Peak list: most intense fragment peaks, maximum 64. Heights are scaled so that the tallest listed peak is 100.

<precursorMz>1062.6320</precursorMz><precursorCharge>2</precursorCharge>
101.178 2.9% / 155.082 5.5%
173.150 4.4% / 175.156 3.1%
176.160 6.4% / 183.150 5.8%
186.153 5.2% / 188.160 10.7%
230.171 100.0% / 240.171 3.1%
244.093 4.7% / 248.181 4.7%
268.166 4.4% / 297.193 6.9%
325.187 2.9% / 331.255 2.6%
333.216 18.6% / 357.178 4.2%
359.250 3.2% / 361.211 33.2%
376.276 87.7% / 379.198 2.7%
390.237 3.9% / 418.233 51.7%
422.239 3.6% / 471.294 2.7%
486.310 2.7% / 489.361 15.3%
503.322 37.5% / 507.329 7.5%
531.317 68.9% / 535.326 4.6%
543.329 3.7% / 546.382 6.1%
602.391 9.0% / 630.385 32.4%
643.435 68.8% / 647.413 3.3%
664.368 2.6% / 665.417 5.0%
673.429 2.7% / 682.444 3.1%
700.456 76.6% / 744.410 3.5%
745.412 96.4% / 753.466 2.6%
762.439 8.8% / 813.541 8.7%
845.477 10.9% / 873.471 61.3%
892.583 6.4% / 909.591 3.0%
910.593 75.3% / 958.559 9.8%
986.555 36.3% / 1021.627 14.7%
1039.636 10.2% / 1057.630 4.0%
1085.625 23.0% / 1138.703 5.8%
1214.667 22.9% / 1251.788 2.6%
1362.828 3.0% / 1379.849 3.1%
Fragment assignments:
mz,ion
376.276,y1 +K[+229.1629]
489.361,y2 +I
546.382,y3 +G
643.435,y4 +P
700.456,y5 +G
813.541,y6 +L
910.593,y7 +P
1039.636,y8 +E
1138.703,y9 +V
1251.788,y10 +L
1379.849,y11 +Q
361.211,b1 +[+229.1629]-M
418.233,b2 +G
531.317,b3 +L
630.385,b4 +V
745.412,b5 +D
873.471,b6 +Q
986.555,b7 +L
1085.625,b8 +V
1214.667,b9 +E
359.250,y1-NH3
1021.627,y8-H2O
1362.828,y11-NH3
333.216,a1
390.237,a2
503.322,a3
602.391,a4
845.477,a6
958.559,a7
1057.630,a8
155.082,internal-GP
244.093,internal-DQ
268.166,internal-PLG
325.187,internal-LGPG
357.178,internal-DQL
422.239,internal-PLGPG
535.326,internal-PLGPGI
230.171,tag ion
Assignment: [+229.1629]-MGLVDQLVEPLGPGIK[+229.1629]
Confidence: very high
Elemental formula: C91[13C]8H168N20[15N]2O26S | Precursor mass error: +3.0 ppm | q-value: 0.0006 | From protein: Trifunctional enzyme subunit alpha, mitochondrial (Hadha, Q8BMS1) | Organism: Mus musculus | Observed mass: 2123.249 Da

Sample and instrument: Organism: Mus musculus. Experimental condition: strain: C57BL/6 background; material: tibialis anterior muscle; health: mixed: healthy and Duchenne muscular dystrophy models; time: 16 weeks of age; multiplexed genotypes: wild type, mdx, mdx52 (3 mice each); fraction: IEF fraction 44. Digestion: trypsin. Instrument: Q Exactive (fragmentation by HCD).